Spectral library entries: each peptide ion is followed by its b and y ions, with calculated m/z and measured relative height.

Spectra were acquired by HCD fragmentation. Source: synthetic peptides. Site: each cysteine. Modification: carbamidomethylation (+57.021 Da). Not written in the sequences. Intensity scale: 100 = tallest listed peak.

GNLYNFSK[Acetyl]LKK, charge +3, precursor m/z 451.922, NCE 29
147.113 23 y1+
172.072 62 b2+
275.208 11 y2+
279.702 1 y4++
285.156 8 b3+
323.218 7 y5++
388.292 9 y3+
396.753 34 y6++
453.774 100 y7++
535.306 99 y8++
558.397 14 y4+
591.848 47 y9++
604.327 1 b10++
645.429 70 y5+
792.498 45 y6+
906.541 43 y7+
1069.604 7 y8+

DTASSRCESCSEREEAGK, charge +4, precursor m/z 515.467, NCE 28
147.113 2 y1+
204.134 2 y2+
217.082 9 b2+
275.171 2 y3+
533.235 3 y9++
562.239 8 y14+++
576.751 2 y10++
591.249 46 y15+++
614.928 100 y16+++
648.611 3 y17+++
721.288 1 y12++

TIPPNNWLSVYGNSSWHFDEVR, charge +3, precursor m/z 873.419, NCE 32
175.119 8 y1+
215.139 7 b2+
274.187 19 y2+
401.696 13 y6++
403.230 8 y3+
494.735 3 y7++
518.257 8 y4+
538.251 4 y8++
581.767 6 y9++
665.325 24 y5+
667.300 5 y11++
748.831 8 y12++
798.365 3 y13++
802.384 100 y6+
841.882 6 y14++
898.424 5 y15++
988.464 11 y7+
1075.496 7 y8+
1154.032 2 y19++
1162.528 6 y9+
1202.559 13 y20++
1276.571 3 y10+
1333.592 8 y11+
1496.655 6 y12+
1682.756 3 y14+

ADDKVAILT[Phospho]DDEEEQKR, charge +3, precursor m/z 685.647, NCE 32
175.119 46 y1+
187.071 23 b2+
302.098 13 b3+
409.704 33 y6++
430.193 38 b4+
431.272 28 y3+
467.217 44 y7++
524.731 25 y8++
529.262 78 b5+
560.315 39 y4+
600.299 74 b6+
689.358 64 y5+
713.383 100 b7+
763.840 14 y12++
813.375 23 y13++
818.400 56 y6+
933.427 37 y7+
1048.454 33 y8+

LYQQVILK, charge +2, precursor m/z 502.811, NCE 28
147.113 11 y1+
260.197 13 y2+
277.155 21 b2+
364.737 4 y6++
373.281 10 y3+
405.213 4 b3+
446.269 15 y7++
472.349 8 y4+
533.272 2 b4+
600.408 23 y5+
632.340 6 b5+
728.466 100 y6+
745.424 4 b6+
891.530 42 y7+